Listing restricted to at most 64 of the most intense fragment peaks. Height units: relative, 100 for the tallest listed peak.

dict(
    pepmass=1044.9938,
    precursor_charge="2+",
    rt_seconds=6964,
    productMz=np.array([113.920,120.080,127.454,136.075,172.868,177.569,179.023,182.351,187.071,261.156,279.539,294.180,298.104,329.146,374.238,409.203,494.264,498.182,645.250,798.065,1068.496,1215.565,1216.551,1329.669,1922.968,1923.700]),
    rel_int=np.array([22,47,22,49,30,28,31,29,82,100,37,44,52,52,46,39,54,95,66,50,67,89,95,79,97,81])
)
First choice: QAEGEFVLFVDSDDYINK
Match confidence: probable
Formula: C94H137N21O33
Monoisotopic mass: 2087.9688 Da
Protein: Poly(ribitol-phosphate) beta-N-acetylglucosaminyltransferase TarS (tarS, A0A0H3JPC6)
Position in protein: 82-99
Organism: Staphylococcus aureus
Fragment assignments:
m/z 261.156: y2
m/z 498.182: b5-NH3
m/z 1215.565: y10
m/z 187.071: EG internal
m/z 1068.496: y9
m/z 645.250: b6-NH3
m/z 329.146: b3
m/z 136.075: Imm-Y
m/z 120.080: Imm-F
m/z 374.238: y3

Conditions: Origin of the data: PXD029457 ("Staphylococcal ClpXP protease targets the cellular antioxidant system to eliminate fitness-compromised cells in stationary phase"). Sample: Staphylococcus aureus. Digestion: trypsin. What were the spectra measured on? Orbitrap Fusion Lumos.